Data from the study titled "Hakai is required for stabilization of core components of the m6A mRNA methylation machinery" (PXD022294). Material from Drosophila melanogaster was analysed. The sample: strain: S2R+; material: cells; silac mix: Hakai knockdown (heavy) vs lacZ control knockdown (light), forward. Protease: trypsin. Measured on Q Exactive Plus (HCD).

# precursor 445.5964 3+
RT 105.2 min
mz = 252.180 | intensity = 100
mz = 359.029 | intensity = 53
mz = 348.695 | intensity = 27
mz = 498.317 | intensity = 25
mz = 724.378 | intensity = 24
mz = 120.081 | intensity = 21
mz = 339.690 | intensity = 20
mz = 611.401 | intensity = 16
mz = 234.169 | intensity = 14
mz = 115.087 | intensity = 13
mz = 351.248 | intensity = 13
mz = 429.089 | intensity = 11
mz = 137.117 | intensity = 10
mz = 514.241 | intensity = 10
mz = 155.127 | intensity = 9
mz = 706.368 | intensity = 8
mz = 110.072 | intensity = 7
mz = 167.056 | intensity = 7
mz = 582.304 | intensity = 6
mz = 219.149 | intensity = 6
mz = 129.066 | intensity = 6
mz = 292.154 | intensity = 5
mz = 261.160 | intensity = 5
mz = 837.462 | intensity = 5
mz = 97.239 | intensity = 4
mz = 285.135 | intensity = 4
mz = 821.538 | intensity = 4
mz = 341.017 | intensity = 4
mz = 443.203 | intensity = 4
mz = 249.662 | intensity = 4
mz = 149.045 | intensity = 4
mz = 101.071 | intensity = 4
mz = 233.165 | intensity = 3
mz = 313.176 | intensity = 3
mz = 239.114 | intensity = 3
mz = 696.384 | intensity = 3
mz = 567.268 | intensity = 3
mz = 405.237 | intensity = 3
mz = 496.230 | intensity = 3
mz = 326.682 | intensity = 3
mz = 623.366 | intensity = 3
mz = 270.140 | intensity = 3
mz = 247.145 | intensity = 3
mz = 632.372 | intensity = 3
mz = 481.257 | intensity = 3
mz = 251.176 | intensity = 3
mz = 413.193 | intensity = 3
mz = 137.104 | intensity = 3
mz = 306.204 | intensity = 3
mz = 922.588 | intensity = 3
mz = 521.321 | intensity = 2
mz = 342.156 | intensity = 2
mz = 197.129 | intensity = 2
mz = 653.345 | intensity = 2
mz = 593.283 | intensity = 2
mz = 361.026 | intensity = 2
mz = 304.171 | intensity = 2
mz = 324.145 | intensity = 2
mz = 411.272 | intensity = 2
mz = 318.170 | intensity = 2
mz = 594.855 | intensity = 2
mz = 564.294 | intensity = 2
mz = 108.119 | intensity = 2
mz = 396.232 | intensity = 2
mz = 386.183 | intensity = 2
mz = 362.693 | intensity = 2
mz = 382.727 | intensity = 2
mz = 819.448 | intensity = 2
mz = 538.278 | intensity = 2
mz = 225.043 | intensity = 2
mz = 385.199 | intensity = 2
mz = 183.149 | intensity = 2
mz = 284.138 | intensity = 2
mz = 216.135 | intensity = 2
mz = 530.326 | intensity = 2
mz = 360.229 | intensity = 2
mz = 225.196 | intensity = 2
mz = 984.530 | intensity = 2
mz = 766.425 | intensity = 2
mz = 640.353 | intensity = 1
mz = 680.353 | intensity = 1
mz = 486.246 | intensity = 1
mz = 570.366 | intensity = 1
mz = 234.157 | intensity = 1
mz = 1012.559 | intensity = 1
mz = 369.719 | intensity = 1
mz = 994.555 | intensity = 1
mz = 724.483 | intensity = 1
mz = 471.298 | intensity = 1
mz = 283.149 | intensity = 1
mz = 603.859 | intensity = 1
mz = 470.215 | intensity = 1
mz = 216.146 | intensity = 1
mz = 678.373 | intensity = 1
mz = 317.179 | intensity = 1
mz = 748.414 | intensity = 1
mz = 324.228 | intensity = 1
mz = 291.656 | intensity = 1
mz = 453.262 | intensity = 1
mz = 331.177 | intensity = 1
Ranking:
1) AGFHTPLLFVPK[Label:13C(6)15N(2)] - confident
Share of listed intensity explained: 61%; Cleavages seen: 11 of 11; Protein match: Dipeptidase B, isoform A (Dip-B, Q9VFQ9); Location: 98-109; Organism: Drosophila melanogaster; Residues whose order the peaks leave open: none
Identified fragments:
155.127 → y1 +K[Label:13C(6)15N(2)]
252.180 → y2 +P
351.248 → y3 +V
498.317 → y4 +F
249.662 → y4++
611.401 → y5 +L
306.204 → y5++
724.483 → y6 +L
821.538 → y7 +P
411.272 → y7++
922.588 → y8 +T
530.326 → y9++ +H
603.859 → y10++ +F
632.372 → y11++ +G
129.066 → b2 +AG
413.193 → b4 +FH
514.241 → b5 +T
724.378 → b7 +PL
362.693 → b7++
837.462 → b8 +L
984.530 → b9 +F
137.117 → y1-H2O
234.169 → y2-H2O
521.321 → y9-H2O++
594.855 → y10-H2O++
623.366 → y11-H2O++
496.230 → b5-H2O
593.283 → b6-H2O
706.368 → b7-H2O
819.448 → b8-H2O
101.071 → a2
385.199 → a4
486.246 → a5
696.384 → a7
197.129 → internal VP
219.149 → internal FV-CO
233.165 → internal LF-CO
239.114 → internal HT
247.145 → internal FV
261.160 → internal LF
285.135 → internal FH
324.228 → internal PLL
342.156 → internal GFH
360.229 → internal LFV
386.183 → internal FHT
443.203 → internal GFHT
471.298 → internal PLLF
570.366 → internal PLLFV
110.072 → imm(H)
120.081 → imm(F)